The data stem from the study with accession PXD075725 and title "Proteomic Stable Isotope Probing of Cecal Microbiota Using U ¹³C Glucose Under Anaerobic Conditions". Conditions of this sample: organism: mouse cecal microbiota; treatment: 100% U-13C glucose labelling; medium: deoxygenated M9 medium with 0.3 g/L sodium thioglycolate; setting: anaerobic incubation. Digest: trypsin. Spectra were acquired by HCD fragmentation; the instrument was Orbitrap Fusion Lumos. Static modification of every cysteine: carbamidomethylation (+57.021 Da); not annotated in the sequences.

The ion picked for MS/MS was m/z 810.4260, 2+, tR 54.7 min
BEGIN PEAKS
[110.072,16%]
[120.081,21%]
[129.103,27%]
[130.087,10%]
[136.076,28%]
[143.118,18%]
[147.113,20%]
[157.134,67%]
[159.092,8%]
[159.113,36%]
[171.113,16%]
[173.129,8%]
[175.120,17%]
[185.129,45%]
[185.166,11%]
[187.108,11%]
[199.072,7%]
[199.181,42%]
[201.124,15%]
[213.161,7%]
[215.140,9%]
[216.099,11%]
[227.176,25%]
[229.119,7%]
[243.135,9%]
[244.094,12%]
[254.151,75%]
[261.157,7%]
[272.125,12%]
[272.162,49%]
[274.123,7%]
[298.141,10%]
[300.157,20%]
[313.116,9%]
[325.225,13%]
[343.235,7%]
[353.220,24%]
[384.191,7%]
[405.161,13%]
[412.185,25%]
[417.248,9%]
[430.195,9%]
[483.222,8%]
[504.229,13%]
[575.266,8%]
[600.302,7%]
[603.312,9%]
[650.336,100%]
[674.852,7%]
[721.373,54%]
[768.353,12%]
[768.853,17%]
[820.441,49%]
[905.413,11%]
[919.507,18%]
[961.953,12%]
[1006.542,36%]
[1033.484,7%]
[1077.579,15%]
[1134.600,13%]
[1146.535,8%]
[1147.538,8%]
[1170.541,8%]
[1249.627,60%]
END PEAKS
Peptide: ALSVN[Deamidated]GASVVAPCFVK
Estimated confidence: near certain
Modified residues: deamidation on N5
Chemical formula: C72H118N18O22S
Monoisotopic mass: 1618.8389 Da
Share of listed intensity explained: 67%
Bonds covered: 11 of 15
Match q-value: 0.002
Residues the ladder does not order: A1-L2, P12-V15
Fragment ions:
m/z 147.113: y1
m/z 650.336: y5
m/z 721.373: y6
m/z 820.441: y7
m/z 919.507: y8
m/z 1006.542: y9
m/z 1077.579: y10
m/z 1134.600: y11
m/z 1249.627: y12
m/z 674.852: y13 2+
m/z 185.129: b2
m/z 272.162: b3
m/z 129.103: y1-H2O
m/z 130.087: y1-NH3
m/z 254.151: b3-H2O
m/z 353.220: b4-H2O
m/z 157.134: a2
m/z 143.118: int(VA-CO)
m/z 159.113: int(SV-CO)
m/z 171.113: int(VA)
m/z 173.129: int(LS-CO)
m/z 187.108: int(SV)
m/z 201.124: int(LS)
m/z 216.099: int(GAS)
m/z 244.094: int(N[Deamidated]GA)
m/z 272.125: int(VN[Deamidated]G)
m/z 405.161: int(PCF)
m/z 504.229: int(PCFV)
m/z 120.081: Imm-F